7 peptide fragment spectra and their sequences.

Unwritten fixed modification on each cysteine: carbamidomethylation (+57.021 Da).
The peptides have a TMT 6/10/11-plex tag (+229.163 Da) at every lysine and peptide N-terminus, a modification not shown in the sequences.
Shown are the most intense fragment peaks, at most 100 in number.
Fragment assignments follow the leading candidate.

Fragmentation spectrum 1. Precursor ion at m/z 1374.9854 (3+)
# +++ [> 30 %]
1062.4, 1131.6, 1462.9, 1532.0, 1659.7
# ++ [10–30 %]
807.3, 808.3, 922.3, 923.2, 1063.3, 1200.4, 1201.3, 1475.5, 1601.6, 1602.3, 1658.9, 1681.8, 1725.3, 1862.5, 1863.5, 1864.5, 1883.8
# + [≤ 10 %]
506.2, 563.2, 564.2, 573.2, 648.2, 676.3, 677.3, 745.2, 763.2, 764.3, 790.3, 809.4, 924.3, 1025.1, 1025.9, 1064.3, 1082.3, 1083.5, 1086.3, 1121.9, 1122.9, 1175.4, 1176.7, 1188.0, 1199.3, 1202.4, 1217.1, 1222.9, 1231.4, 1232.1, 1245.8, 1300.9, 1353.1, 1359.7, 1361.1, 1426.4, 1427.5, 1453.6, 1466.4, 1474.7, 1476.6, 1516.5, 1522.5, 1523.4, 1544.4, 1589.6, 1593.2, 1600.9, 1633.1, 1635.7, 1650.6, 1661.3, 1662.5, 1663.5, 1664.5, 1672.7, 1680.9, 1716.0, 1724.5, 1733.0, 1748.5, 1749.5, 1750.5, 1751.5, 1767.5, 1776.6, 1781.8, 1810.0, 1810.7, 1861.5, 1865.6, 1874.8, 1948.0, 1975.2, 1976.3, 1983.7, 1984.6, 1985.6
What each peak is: 506.2 = b2; 563.2 = b3; 564.2 = b3 iso1; 573.2 = y5; 648.2 = a4; 676.3 = b4; 677.3 = b4 iso1; 763.2 = b5; 764.3 = b5 iso1; 807.3 = y7; 808.3 = y7 iso1; 922.3 = y8; 923.2 = y8 iso1; 1025.1 = b18²⁺; 1062.4 = b8; 1063.3 = b8 iso1; 1175.4 = b9; 1200.4 = y10; 1201.3 = y10 iso1; 1474.7 = y27²⁺; 1601.6 = b28²⁺; 1658.9 = b29²⁺; 1662.5 = y14; 1663.5 = y14 iso1; 1680.9 = y31²⁺; 1749.5 = y15; 1750.5 = y15 iso1; 1862.5 = y16; 1874.8 = b17-H2O
Top hit: EFGISPSDIPFSQGGGSRPDLSPSYDYDDFSPSITR
Probability correct: 0.99
Mods: only the fixed ones
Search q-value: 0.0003
Protein: Isoform 1 of Kinesin-like protein KIF2A (Kif2a, P28740-1)

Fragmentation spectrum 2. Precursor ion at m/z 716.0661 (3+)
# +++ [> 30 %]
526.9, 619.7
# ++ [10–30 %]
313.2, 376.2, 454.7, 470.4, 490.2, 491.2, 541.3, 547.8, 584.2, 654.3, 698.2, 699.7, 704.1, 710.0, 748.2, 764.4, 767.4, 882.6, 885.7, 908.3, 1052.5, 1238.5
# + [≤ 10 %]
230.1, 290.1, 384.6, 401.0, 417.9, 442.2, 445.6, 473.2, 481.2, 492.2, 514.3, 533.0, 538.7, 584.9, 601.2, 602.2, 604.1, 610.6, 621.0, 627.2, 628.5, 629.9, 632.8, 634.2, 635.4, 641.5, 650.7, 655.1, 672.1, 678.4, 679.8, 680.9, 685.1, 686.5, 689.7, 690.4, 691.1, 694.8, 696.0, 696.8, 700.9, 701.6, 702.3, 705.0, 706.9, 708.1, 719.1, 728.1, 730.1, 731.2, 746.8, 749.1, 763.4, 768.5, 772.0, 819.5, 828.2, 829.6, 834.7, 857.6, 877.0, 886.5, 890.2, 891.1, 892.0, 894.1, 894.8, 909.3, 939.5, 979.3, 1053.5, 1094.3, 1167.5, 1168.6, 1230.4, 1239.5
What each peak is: 376.2 = y1; 442.2 = b2; 454.7 = y5²⁺; 470.4 = b7²⁺; 490.2 = y6²⁺; 491.2 = y2; 492.2 = y2 iso1; 526.9 = b8²⁺; 541.3 = b3; 547.8 = y7²⁺; 584.2 = b9²⁺; 601.2 = y3-H2O; 619.7 = b10²⁺; 632.8 = y9²⁺; 654.3 = b4; 655.1 = b4 iso1; 699.7 = b11²⁺; 710.0 = precursor-H2O³⁺; 746.8 = y11²⁺; 748.2 = y4; 749.1 = y4 iso1; 764.4 = b12²⁺; 767.4 = b5; 768.5 = b5 iso1; 882.6 = b6; 885.7 = b14²⁺; 908.3 = y5; 909.3 = y5 iso1; 939.5 = b7; 979.3 = y6; 1052.5 = b8; 1053.5 = b8 iso1; 1094.3 = y7; 1167.5 = b9; 1168.6 = b9 iso1; 1238.5 = b10; 1239.5 = b10 iso1
Top hit: LVVIIDGLDACEQDK
Probability correct: 0.99
Mods: only the fixed ones
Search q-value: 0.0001

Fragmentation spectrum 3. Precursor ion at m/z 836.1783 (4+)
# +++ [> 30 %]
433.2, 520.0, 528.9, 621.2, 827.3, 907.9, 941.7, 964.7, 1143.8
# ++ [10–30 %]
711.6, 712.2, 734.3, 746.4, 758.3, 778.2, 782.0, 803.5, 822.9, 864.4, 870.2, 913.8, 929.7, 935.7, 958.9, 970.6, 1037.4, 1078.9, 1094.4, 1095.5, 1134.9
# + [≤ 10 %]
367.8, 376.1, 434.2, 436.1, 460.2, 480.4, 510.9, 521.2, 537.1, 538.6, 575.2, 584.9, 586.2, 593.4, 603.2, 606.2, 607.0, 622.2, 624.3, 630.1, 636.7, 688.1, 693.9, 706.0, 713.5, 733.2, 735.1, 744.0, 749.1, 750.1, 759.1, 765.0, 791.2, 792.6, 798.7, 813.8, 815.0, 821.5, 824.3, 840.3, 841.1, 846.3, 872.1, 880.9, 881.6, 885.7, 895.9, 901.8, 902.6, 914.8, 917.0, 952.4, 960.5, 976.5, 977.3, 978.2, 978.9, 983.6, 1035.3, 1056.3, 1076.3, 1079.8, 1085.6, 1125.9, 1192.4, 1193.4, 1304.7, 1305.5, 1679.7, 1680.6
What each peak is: 376.1 = y1; 433.2 = y2; 434.2 = y2 iso1; 460.2 = b2; 520.0 = y3; 521.2 = y3 iso1; 528.9 = y9²⁺; 603.2 = y4-H2O; 606.2 = b10-H3PO4²⁺; 621.2 = y4; 622.2 = y4 iso1; 636.7 = y11²⁺; 693.9 = y12²⁺; 734.3 = y5; 735.1 = y5 iso1; 758.3 = y13²⁺; 791.2 = b14-H3PO4²⁺ or b13²⁺; 822.9 = y14-H2O²⁺; 840.3 = b14²⁺; 913.8 = b15²⁺; 917.0 = y16²⁺; 929.7 = b16-H3PO4²⁺; 960.5 = y17²⁺; 1035.3 = b17²⁺; 1076.3 = b8-H2O; 1078.9 = b18²⁺; 1094.4 = b8 or b19-H3PO4²⁺; 1134.9 = b19-H2O²⁺ or b19-NH3²⁺; 1143.8 = b19²⁺; 1192.4 = b20²⁺; 1679.7 = b14; 1680.6 = b14 iso1
Top hit: TEAVS[Phospho]PTVSQLSAVFENSEPPGALTSGK
Probability correct: 0.90
Mods: phosphorylation on S5
Protein: Neurabin-1 (Ppp1r9a, H3BJD6)

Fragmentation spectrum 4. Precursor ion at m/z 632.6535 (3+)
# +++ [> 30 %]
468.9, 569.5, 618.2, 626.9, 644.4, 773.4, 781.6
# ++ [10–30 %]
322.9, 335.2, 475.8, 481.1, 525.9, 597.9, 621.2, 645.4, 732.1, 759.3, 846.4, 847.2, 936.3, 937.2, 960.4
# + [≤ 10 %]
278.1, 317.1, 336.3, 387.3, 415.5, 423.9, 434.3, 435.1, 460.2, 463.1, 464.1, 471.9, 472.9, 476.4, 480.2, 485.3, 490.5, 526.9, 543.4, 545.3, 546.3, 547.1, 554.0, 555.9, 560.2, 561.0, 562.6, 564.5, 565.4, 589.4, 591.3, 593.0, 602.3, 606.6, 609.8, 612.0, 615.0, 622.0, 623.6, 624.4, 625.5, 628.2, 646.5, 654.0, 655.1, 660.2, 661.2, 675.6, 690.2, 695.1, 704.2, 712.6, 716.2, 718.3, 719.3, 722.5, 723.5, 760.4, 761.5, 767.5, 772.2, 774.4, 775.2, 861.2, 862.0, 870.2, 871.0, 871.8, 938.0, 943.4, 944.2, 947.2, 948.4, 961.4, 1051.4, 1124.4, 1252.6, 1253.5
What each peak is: 322.9 = y5²⁺; 335.2 = y2; 423.9 = y7²⁺; 434.3 = y3; 435.1 = y3 iso1; 468.9 = b6²⁺; 471.9 = y8-H2O²⁺; 481.1 = y8²⁺; 525.9 = b7²⁺; 545.3 = b3; 546.3 = b3 iso1; 569.5 = b8²⁺; 644.4 = y5; 645.4 = y5 iso1; 660.2 = b4; 661.2 = b4 iso1; 732.1 = b11²⁺; 759.3 = y6; 760.4 = y6 iso1; 773.4 = b5; 774.4 = b5 iso1; 781.6 = b12²⁺; 846.4 = y7; 847.2 = y7 iso1; 936.3 = b6; 960.4 = y8; 961.4 = y8 iso1; 1252.6 = b9; 1253.5 = b9 iso1
Top hit: SEVDLYNSDPLVCR
Probability correct: 0.99
Mods: only the fixed ones
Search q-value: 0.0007
Protein: Monoglyceride lipase (Mgll, O35678)

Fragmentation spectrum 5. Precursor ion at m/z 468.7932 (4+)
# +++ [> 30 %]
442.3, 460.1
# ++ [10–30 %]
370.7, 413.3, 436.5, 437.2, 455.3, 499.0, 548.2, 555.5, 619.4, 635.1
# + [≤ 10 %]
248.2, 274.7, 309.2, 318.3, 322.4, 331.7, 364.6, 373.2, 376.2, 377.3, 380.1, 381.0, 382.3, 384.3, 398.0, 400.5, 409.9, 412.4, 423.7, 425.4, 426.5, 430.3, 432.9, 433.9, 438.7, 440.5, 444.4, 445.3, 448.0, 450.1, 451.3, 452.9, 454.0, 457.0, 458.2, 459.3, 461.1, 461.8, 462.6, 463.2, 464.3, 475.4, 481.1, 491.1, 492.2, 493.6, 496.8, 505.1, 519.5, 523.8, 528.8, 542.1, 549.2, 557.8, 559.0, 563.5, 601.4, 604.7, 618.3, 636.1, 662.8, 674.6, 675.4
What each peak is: 318.3 = y4²⁺; 376.2 = y1; 377.3 = y1 iso1; 438.7 = y6²⁺; 491.1 = y2; 492.2 = y2 iso1; 499.0 = b6²⁺; 548.2 = y3; 549.2 = y3 iso1; 555.5 = b7²⁺; 619.4 = b8²⁺; 635.1 = y4; 636.1 = y4 iso1
Top hit: KGPALAIQSGDK
Probability correct: 0.99
Mods: only the fixed ones
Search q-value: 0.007

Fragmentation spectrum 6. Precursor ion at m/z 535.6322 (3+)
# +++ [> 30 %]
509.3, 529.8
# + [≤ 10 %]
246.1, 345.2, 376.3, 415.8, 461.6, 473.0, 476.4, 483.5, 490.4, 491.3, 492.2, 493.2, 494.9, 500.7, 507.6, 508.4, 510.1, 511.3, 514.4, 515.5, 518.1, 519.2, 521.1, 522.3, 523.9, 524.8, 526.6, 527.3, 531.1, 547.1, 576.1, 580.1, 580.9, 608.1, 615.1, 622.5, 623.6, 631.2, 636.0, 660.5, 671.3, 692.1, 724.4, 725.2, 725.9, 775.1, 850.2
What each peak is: 415.8 = b6²⁺; 527.3 = b3-NH3
Top hit: SLNANTDITSLAR
Probability correct: 0.99
Mods: only the fixed ones
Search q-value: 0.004
Protein: Kinesin-associated protein 3 (Kifap3, P70188)

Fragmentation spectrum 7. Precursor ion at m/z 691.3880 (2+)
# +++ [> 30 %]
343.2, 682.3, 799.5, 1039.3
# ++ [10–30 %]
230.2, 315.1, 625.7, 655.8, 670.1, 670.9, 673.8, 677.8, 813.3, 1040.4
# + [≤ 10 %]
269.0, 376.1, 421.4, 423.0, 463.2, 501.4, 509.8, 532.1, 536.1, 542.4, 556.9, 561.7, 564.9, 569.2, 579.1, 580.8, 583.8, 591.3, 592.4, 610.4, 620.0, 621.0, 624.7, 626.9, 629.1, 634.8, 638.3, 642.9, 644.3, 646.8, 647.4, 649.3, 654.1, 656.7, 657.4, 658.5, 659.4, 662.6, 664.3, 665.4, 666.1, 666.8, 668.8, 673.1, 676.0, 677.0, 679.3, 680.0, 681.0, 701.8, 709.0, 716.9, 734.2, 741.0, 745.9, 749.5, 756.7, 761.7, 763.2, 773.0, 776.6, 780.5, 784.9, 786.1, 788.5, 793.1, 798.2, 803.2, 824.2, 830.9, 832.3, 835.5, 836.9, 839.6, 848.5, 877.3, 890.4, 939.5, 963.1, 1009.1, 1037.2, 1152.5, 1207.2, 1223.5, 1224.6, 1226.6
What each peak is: 315.1 = a1; 343.2 = b1; 569.2 = b3; 579.1 = y5; 682.3 = precursor-H2O²⁺; 813.3 = y7; 890.4 = b6; 1039.3 = y9; 1040.4 = y9 iso1
Top hit: IPEFSSFVAR
Probability correct: 0.95
Mods: only the fixed ones
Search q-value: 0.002
Protein: Aspartate--tRNA ligase, mitochondrial (Dars2, Q8BIP0)

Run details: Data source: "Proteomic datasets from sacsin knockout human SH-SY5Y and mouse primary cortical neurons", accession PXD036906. The biological material was derived from Mus musculus. Proteolysis was carried out with trypsin. The fragmentation method was CID. Fragment tolerance: 0.5 m/z.